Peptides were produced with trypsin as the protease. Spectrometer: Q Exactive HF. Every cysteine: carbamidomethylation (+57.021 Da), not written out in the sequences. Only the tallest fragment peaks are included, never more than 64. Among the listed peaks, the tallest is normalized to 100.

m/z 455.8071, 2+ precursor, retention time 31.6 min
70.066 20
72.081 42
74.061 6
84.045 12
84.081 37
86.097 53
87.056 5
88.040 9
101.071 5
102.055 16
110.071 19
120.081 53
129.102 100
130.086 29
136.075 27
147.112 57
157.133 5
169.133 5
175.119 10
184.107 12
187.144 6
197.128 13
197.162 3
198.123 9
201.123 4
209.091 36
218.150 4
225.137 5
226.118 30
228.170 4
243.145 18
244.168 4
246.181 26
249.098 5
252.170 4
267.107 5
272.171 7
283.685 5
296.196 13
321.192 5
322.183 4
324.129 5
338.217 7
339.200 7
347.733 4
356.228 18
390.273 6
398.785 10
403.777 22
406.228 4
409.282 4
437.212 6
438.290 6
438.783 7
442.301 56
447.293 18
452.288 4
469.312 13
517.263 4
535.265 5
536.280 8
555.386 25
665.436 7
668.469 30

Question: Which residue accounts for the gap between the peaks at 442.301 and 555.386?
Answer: Here the gap is 113.085, a match for leucine or isoleucine (L/I) with its residue mass of 113.084.

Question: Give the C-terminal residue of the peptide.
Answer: The residue is lysine (K).

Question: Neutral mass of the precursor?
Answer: 909.600 Da, obtained as 2 × (m/z − 1.00728).

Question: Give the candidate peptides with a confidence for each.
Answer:
* NKLIPVVK (99%)

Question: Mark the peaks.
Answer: 129.102: y1-18; 147.112: y1; 442.301: y4; 86.097: Imm-L/I; 72.081: Imm-V; 84.081: Imm-K-17; 668.469: y6; 226.118: b2-17; 130.086: y1-17; 246.181: y2; 555.386: y5; 70.066: Imm-P; 243.145: b2; 447.293: precursor-17^2+; 356.228: b3; 469.312: b4; 296.196: PVV internal; 197.128: PV internal; 398.785: y7^2+; 665.436: b6; 338.217: b3-18; 339.200: b3-17; 390.273: y7-17^2+; 87.056: a1; 283.685: b5^2+; 225.137: b2-18; 169.133: PV-28 internal; 409.282: IPVV internal; 228.170: y2-18; 452.288: b4-17

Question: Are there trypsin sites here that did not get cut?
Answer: 1, namely after K2.

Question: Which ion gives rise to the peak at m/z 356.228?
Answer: The peak at m/z 356.228 belongs to b3, i.e. the first 3 residues (NKL), charge 1+.

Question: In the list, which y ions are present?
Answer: y1, y2, y4, y5, y6 and y7.